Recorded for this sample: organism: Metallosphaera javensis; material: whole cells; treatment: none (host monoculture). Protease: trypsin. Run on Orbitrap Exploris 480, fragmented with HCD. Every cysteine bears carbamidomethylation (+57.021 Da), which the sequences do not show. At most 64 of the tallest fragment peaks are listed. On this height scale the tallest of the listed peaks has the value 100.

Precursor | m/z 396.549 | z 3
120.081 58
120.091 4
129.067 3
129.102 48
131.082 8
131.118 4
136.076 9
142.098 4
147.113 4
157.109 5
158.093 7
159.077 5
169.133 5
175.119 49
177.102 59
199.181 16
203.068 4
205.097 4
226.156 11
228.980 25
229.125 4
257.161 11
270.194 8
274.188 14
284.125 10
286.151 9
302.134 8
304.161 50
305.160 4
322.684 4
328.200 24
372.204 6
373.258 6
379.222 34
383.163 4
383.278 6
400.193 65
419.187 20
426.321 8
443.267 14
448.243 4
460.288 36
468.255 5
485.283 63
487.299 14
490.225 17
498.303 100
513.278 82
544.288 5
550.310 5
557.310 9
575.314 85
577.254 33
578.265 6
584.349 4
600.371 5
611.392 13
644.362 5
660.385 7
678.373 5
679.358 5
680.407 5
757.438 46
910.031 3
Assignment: RIIDISADER (high, 99%)
PTMs: none
Formula: C49H86N16O18
Intensity explained: 27%
Backbone bonds with an ion: 8 of 9
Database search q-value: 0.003
Neutral mass: 1186.625 Da
Order taken from the database: R1-I2
Explained peaks:
120.081 58 ?
120.091 4 ?
129.067 3 ?
129.102 48 ?
131.082 8 ?
131.118 4 ?
136.076 9 ?
142.098 4 ?
147.113 4 ?
157.109 5 y(1)-H2O
158.093 7 y(1)-NH3
159.077 5 ?
169.133 5 ?
175.119 49 y(1)
177.102 59 ?
199.181 16 ?
203.068 4 ?
205.097 4 ?
226.156 11 ?
228.980 25 ?
229.125 4 ?
257.161 11 ?
270.194 8 b(2)
274.188 14 ?
284.125 10 ?
286.151 9 y(2)-H2O
302.134 8 ?
304.161 50 y(2)
305.160 4 ?
322.684 4 ?
328.200 24 ?
372.204 6 ?
373.258 6 ?
379.222 34 ?
383.163 4 ?
383.278 6 b(3)
400.193 65 ?
419.187 20 y(3)
426.321 8 ?
443.267 14 ?
448.243 4 ?
460.288 36 ?
468.255 5 ?
485.283 63 ?
487.299 14 ?
490.225 17 y(4)
498.303 100 b(4)
513.278 82 ?
544.288 5 ?
550.310 5 ?
557.310 9 ?
575.314 85 ?
577.254 33 y(5)
578.265 6 ?
584.349 4 ?
600.371 5 ?
611.392 13 b(5)
644.362 5 ?
660.385 7 ?
678.373 5 ?
679.358 5 ?
680.407 5 b(6)-H2O
757.438 46 ?
910.031 3 ?